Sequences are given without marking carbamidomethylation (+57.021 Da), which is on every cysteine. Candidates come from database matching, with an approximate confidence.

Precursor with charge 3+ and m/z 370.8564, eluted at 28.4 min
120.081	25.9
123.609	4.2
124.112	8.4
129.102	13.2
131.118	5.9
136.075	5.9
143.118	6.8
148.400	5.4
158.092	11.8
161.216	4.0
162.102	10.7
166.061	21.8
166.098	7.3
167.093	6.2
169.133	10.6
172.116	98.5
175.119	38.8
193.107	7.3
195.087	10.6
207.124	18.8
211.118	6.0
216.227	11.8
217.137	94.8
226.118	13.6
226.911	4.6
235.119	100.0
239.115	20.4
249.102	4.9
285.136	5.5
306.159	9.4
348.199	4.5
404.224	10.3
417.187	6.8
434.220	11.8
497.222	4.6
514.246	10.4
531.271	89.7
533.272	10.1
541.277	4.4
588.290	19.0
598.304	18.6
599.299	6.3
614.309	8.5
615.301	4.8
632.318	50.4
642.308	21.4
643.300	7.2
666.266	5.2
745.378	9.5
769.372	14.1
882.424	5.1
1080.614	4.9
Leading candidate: MLPHTPQMR
Assignment confidence: almost certain, 99%
Molecular formula: C47H79N15O12S2
Precursor error: -0.0 ppm
Share of listed intensity explained: 38%
Taxon: Proteus mirabilis
Neutral mass: 1109.547 Da
Stretches of unproven order: M1-P3
Ions assigned:
  158.092 y1-NH3
  175.119 y1
  217.137 a2
  306.159 y2
  417.187 y3-NH3
  434.220 y3
  514.246 y4-NH3
  531.271 y4
  614.309 y5-H2O
  632.318 y5
  769.372 y6

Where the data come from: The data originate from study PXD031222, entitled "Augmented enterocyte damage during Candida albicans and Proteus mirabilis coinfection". Organisms in this study: Candida albicans and Proteus mirabilis HI4320. Sample details: strain: HI4320; medium: KBM cell culture medium; treatment: none (unconditioned medium); time: 5 h. Proteins were cut into peptides with trypsin. Note that the instrument was Q Exactive HF.